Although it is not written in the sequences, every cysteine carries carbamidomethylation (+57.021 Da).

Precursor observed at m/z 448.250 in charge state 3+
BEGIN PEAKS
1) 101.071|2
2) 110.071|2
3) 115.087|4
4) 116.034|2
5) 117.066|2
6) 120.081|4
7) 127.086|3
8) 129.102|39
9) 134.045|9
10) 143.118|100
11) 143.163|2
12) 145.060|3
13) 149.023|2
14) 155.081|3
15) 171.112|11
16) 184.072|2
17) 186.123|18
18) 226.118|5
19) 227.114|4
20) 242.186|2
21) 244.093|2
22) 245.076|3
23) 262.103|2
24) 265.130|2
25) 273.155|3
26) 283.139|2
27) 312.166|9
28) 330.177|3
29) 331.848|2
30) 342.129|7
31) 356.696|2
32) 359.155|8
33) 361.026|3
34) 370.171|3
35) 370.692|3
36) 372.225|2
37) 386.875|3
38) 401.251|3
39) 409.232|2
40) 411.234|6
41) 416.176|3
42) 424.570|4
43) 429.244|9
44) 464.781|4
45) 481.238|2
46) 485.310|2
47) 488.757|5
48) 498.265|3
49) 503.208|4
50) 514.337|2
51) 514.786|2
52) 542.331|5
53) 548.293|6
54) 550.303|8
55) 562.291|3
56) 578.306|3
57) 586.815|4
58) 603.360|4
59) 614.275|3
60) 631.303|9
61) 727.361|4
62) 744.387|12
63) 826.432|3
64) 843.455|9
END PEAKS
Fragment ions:
143.118	a(2)
186.123	int GK
744.387	y(7)
171.112	b(2)
631.303	y(6)
429.244	y(13)^3
134.045	y(1)
843.455	y(8)
359.155	y(3)
342.129	y(3)-NH3
226.118	int PQ
503.208	y(5)
586.815	y(12)^2
727.361	y(7)-NH3
155.081	int GP
826.432	y(8)-NH3
127.086	int GP-CO
330.177	int GSGK
370.171	int SGPQ
416.176	y(4)
245.076	y(2)-NH3
578.306	y(12)-NH3^2
145.060	int GS
614.275	y(6)-NH3
273.155	int SGK
514.786	y(10)^2
117.066	int GS-CO
101.071	imm. Q
262.103	y(2)
283.139	int GPQ
244.093	y(2)-H2O
116.034	y(1)-H2O
372.225	int SGKV
242.186	int LK
Likeliest peptide: GIGSGKVLKSGPQD (confidence 99%)
Modified residues: none; Formula: C57H99N17O20; Calculated monoisotopic mass: 1341.7252 Da; Cleavages seen: 11 of 13; Source protein: Legumain (LGMN, Q99538); Location: 126-139; Organism: Homo sapiens; Measured neutral mass: 1341.728 Da; Order not shown by the fragments: G3-S4, G5-K6

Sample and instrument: The sample derives from Homo sapiens. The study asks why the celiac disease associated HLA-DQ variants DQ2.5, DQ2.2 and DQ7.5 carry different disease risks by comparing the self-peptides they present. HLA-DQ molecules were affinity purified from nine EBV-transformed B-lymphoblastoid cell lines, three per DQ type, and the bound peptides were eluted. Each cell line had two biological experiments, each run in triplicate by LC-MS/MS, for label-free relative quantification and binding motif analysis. Conditions of this sample: strain: EBV-transformed B-lymphoblastoid cell line; material: cells; medium: RPMI with 10% fetal calf serum; extract: HLA-DQ bound peptides, anti-DQ affinity purification and acid elution; method: nano-LC C18, Q Exactive data-dependent acquisition, positive mode. Peptide fragmentation: HCD.